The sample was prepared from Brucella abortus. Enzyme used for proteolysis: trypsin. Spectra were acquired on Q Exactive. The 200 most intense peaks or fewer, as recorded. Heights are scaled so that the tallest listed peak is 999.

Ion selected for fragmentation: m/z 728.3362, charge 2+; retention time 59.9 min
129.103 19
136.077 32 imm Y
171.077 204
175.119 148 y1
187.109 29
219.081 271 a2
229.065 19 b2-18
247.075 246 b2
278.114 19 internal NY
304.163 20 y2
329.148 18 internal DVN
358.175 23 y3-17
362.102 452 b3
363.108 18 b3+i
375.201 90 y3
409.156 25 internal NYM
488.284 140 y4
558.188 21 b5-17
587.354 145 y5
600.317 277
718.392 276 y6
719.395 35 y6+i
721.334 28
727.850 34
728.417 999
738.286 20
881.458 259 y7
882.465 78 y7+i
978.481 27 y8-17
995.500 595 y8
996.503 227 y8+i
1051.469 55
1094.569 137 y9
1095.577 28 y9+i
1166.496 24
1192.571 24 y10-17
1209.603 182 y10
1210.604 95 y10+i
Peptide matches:
1) DMDVNYMVLAER (99%)
Mods: none; Formula: C61H98N16O21S2; Share of listed intensity explained: 68%; Bonds covered: 10 of 11; Measured neutral mass: 1454.658 Da